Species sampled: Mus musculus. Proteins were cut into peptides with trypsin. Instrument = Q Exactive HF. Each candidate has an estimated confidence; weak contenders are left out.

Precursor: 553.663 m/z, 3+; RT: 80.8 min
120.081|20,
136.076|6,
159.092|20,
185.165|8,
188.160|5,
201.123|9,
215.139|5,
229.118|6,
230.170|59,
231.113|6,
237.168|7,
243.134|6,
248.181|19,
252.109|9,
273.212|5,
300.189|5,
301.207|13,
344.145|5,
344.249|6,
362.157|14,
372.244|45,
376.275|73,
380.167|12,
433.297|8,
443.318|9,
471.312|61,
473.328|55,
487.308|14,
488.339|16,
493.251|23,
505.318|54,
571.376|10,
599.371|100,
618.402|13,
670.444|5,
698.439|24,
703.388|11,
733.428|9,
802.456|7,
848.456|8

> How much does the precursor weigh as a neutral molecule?
1657.967 Da, from (m/z − 1.00728) × 3.

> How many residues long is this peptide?
11 residues in total.

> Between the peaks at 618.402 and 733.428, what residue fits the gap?
Gap of 115.026 observed, consistent with residue mass 115.027 for aspartate (D).

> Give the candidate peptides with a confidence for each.
[TMT6plex]-AAVQVLDDIEK[TMT6plex]
Conf.: confident, 99%

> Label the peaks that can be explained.
- 599.371: b4
- 376.275: y1
- 471.312: b3
- 230.170: cleaved tag
- 505.318: y2
- 372.244: b2
- 698.439: b5
- 487.308: y2-H2O
- 301.207: b1
- 618.402: y3
- 571.376: a4
- 201.123: int LD-CO
- 733.428: y4
- 443.318: a3
- 848.456: y5
- 344.249: a2
- 229.118: int LD
- 243.134: int IE
- 344.145: int LDD
- 670.444: a5
- 215.139: int IE-CO
- 273.212: a1

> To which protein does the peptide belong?
Methylmalonyl-CoA mutase, mitochondrial (Mmut, P16332), residues 729 to 739.

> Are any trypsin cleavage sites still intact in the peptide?
No.

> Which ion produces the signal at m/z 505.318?
The peak at m/z 505.318 is assigned to y2, which represents the last 2 residues (EK), charge 1+.